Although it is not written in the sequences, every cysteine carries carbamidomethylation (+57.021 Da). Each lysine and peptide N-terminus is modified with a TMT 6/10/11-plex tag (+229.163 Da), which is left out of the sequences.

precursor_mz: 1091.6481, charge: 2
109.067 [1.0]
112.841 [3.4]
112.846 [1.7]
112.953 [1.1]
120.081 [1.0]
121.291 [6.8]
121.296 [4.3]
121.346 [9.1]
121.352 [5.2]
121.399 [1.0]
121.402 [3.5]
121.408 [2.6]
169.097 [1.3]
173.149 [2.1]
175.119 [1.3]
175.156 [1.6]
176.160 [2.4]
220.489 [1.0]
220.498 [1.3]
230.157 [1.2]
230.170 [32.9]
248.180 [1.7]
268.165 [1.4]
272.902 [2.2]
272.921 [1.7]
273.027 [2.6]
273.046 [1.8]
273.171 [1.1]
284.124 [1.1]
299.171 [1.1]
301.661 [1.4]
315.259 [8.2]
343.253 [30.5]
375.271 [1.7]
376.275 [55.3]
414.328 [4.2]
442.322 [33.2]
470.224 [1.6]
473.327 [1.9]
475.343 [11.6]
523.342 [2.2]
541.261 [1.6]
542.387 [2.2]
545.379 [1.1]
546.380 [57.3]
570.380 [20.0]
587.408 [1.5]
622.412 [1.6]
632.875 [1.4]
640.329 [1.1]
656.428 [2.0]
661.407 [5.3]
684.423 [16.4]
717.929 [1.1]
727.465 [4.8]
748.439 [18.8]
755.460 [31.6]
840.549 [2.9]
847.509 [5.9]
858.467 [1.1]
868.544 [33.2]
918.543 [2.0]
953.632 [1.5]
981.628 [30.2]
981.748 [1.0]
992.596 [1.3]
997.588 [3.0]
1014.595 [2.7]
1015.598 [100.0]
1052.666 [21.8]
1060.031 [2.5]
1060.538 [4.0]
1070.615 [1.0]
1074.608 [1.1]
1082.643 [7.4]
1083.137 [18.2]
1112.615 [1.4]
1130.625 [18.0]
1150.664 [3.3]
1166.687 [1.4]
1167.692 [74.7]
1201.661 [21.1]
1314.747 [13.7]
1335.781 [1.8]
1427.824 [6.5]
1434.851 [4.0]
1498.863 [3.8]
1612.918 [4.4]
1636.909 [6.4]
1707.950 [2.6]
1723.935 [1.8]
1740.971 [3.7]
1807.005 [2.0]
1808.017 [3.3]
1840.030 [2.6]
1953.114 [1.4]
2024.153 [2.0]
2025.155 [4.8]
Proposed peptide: LVQNALLADPAVSDAVK
Probability: 99%
Chemical formula: C92[13C]8H170N22[15N]2O29
Calculated monoisotopic mass: 2181.2775 Da
Error: +1.9 ppm
Share of listed intensity explained: 88%
Order not shown by the fragments: none
Peaks accounted for: 169.10 internal PA, 230.17 whole tag, 268.17 internal PAV, 284.12 internal ADP, 299.17 internal NAL, 315.26 a1, 343.25 b1, 376.28 y1, 414.33 a2, 442.32 b2, 470.22 internal PAVSD, 475.34 y2, 541.26 internal PAVSDA, 542.39 a3, 546.38 y3, 570.38 b3, 656.43 a4, 661.41 y4, 684.42 b4, 727.47 a5, 748.44 y5, 755.46 b5, 840.55 a6, 847.51 y6, 868.54 b6, 918.54 y7, 953.63 a7, 981.63 b7, 997.59 y8-H2O, 1015.60 y8, 1052.67 b8, 1082.64 precursor-H2O++, 1083.14 precursor-NH3++, 1112.62 y9-H2O, 1130.63 y9, 1150.66 b9-NH3, 1167.69 b9, 1201.66 y10, 1314.75 y11, 1335.78 b11, 1427.82 y12, 1434.85 b12, 1498.86 y13, 1612.92 y14, 1636.91 b14, 1707.95 b15, 1723.94 y15-NH3, 1740.97 y15, 1807.01 b16, 1808.02 b16 isotope, 1840.03 y16

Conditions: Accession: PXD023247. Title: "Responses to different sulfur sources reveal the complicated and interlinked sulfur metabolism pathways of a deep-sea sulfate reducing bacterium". Organism: Oceanidesulfovibrio marinus. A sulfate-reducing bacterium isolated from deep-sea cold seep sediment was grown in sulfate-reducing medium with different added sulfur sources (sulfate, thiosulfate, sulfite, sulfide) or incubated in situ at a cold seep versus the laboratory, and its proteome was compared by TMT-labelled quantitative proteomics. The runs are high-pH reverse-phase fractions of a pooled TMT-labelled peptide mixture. Sample details: run type: fraction series; strain: CS1; material: cells. Protein digestion was performed with trypsin. Spectra from Q Exactive Plus, fragmentation method HCD.